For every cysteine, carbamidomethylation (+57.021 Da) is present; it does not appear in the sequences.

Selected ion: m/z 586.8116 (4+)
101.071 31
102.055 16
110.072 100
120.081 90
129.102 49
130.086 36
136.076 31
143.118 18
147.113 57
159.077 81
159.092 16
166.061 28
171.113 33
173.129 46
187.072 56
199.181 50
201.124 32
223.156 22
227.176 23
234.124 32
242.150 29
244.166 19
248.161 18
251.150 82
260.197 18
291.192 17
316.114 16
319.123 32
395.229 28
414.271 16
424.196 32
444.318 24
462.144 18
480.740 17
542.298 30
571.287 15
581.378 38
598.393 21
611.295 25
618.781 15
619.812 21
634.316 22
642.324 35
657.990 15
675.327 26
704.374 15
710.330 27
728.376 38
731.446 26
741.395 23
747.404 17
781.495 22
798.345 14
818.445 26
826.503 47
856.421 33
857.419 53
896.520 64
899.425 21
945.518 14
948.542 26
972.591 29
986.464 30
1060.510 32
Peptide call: LHGCLEHLFNQVDSIHALLK 99%
Modifications: only the fixed ones
Formula: C105H166N30O29S
Monoisotopic mass: 2343.2158 Da
Precursor error: +0.6 ppm
Bonds covered: 13 of 19
Precursor neutral mass: 2343.217 Da
Peak identities: 110.072 = immonium H; 120.081 = immonium F; 251.150 = b2; 896.520 = y8; 147.113 = y1; 129.102 = y1-H2O; 581.378 = y5; 130.086 = y1-NH3; 424.196 = b7++; 101.071 = immonium Q; 710.330 = b6; 675.327 = b11++; 611.295 = b10++; 444.318 = y4; 634.316 = b16+++; 223.156 = a2; 781.495 = y7; 260.197 = y2; 480.740 = b8++; 291.192 = y5++; 102.055 = immonium E; 657.990 = b17+++
Probable co-eluting peptide: DAEEWFFTK [z=2] - 187.072 = b2; 248.161 = y2; 316.114 = b3; 395.229 = y3; 542.298 = y4; 728.376 = y5; 857.419 = y6; 986.464 = y7

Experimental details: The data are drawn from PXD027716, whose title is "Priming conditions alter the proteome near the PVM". Species of origin: Mus musculus. The peptides come from proteins digested with trypsin. The peptide ions were fragmented by HCD; the mass spectrometer was Q Exactive HF.